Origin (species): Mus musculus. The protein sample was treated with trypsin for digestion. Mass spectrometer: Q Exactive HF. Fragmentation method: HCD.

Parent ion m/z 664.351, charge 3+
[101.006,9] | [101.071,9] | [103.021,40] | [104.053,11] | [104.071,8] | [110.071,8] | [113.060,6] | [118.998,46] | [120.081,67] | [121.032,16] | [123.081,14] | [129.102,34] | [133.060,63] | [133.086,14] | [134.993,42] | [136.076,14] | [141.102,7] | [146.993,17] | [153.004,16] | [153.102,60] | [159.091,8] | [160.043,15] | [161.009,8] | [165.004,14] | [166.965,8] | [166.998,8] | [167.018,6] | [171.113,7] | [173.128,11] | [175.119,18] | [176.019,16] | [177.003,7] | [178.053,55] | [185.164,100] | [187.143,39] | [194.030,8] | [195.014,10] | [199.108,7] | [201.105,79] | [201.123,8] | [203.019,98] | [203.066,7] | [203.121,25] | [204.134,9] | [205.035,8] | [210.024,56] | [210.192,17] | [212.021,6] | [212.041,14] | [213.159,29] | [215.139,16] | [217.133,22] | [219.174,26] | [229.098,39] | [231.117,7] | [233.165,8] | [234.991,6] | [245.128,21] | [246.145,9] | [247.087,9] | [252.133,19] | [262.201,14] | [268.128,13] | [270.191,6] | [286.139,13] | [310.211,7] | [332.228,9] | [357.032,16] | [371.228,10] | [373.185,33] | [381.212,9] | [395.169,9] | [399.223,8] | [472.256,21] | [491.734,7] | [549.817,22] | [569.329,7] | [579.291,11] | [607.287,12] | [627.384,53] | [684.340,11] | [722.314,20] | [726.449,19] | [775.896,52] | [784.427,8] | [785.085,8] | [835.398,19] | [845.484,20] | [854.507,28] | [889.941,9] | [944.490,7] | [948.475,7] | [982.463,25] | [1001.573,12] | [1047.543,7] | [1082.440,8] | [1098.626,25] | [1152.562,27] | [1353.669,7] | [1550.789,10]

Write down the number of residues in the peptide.
18 residues.

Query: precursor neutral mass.
Multiplying (m/z − 1.00728) by 3 gives a neutral mass of 1990.031 Da.

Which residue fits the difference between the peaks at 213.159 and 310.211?
Here the gap is 97.052, a match for proline (P) with its residue mass of 97.053.

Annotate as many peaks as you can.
[(204.134, "y2"), (332.228, "y3"), (607.287, "y5"), (722.314, "y6"), (835.398, "y7"), (982.463, "y8"), (491.734, "y8^2"), (1152.562, "y10"), (1550.789, "y14"), (775.896, "y14^2"), (889.941, "y16^2"), (213.159, "b2"), (310.211, "b3"), (129.102, "y1-H2O"), (185.164, "a2"), (268.128, "PTS-H2O internal"), (286.139, "PTS internal"), (371.228, "SIGI internal"), (399.223, "PTSI internal"), (569.329, "PTSIGI internal"), (104.053, "immonium M"), (120.081, "immonium F")]

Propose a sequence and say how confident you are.
VLPMPTSIGIFLDC[Carbamidomethyl]DKGK
P(correct): 0.99

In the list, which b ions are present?
b2 and b3.